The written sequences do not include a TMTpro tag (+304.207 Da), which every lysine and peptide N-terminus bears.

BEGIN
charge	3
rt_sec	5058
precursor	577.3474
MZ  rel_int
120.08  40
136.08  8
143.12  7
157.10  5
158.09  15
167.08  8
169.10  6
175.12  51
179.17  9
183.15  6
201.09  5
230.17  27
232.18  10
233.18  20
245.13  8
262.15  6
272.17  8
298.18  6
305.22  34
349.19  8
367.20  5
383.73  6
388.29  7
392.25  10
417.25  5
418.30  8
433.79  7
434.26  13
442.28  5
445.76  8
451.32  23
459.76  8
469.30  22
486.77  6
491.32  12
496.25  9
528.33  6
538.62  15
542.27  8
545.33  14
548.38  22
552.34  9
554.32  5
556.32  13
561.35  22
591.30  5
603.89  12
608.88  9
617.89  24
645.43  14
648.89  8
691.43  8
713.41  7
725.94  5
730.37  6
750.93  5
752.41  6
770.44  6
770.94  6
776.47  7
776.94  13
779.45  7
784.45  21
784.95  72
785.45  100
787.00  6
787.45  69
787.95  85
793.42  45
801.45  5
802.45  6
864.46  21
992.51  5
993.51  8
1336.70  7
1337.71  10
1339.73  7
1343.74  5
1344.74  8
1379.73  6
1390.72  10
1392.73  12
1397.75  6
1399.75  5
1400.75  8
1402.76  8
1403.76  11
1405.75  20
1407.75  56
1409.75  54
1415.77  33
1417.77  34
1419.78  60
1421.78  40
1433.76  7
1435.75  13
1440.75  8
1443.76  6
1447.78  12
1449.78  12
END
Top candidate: EKAPSLFSSR (prob. 99%)
PTMs: only the fixed ones | Precursor error: +10.6 ppm
Ions assigned: 120.08 F immonium, 158.09 y1-17, 175.12 y1, 245.13 y2-17, 262.15 y2, 298.18 internal PSL, 305.22 tag ion, 349.19 y3, 433.79 b2(2+), 434.26 b1, 469.30 b3(2+), 496.25 y4, 552.34 b5-18(2+), 561.35 b5(2+), 608.88 b6-18(2+), 617.89 b6(2+), 648.89 y9(2+), 691.43 b7(2+), 725.94 b8-18(2+), 793.42 y7, 864.46 y8

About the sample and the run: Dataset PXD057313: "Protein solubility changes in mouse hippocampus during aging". The biological source of the sample is Mus musculus. The study examines how protein solubility changes in the mouse hippocampus during aging, profiling soluble and insoluble protein fractions. Samples from different ages and fractions were labelled with 18-plex TMT, pooled, and fractionated by basic pH reverse phase chromatography, so each run holds all conditions. Proteins were proteolysed with trypsin. Acquired on Orbitrap Exploris 480 with HCD.